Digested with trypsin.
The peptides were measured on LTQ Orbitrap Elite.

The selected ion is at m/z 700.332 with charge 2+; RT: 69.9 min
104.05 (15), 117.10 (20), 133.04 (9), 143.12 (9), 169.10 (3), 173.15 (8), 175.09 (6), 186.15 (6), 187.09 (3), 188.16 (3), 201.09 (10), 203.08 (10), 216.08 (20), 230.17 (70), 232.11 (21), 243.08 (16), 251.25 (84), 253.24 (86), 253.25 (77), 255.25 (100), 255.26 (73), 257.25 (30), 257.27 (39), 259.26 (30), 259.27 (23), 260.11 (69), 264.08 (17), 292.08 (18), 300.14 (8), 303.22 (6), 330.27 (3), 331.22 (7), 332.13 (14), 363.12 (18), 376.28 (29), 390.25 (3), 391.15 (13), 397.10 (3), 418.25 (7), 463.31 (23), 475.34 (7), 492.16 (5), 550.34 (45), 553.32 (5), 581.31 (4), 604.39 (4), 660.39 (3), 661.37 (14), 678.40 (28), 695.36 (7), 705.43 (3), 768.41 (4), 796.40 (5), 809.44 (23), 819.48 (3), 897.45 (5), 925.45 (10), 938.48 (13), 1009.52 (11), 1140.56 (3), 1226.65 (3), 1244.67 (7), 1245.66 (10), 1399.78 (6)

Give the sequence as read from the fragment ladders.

Since the precursor at m/z 700.332 has charge 2+, its neutral mass is 1398.649 Da.

y ladder from the C-terminus, baseline water + proton = 19.018:
y1 376.28: +357.26 = K(+229.16)
y2 463.31: +87.03 = S
y3 550.34: +87.03 = S
y4 678.40: +128.06 = Q
y5 809.44: +131.04 = M
y6 938.48: +129.04 = E
y7 1009.52: +71.04 = A
y8 1140.56: +131.04 = M
From the last y ion to the intact peptide (MH+): 259.10 = a gap consistent with C(+57.02) + V, or M + Q

b ions, from the N-terminus, starting at a proton (1.007):
b2 260.11: +259.10 = a gap consistent with C(+57.02) + V, or M + Q
b3 391.15: +131.04 = M

These steps get as far as [259.10 Da]MAEMQSSK(+229.16), leaving the gaps open.

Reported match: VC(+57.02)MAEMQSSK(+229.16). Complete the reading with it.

The gap of 259.10 is VC(+57.02), calculated 259.099.
Its calculated mass is 1398.651 Da, and the precursor gives 1398.649.

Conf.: 99%
Interpreted peaks: 376.28: y1+, 463.31: y2+, 550.34: y3+, 678.40: y4+, 809.44: y5+, 938.48: y6+, 1009.52: y7+, 1140.56: y8+, 260.11: b2+, 391.15: b3+, 660.39: y4-H2O+, 661.37: y4-NH3+, 232.11: a2+, 332.13: int MAE, 363.12: int C(+57.02)MA, 492.16: int C(+57.02)MAE, 104.05: imm. M, 133.04: imm. C(cam), 230.17: cleaved tag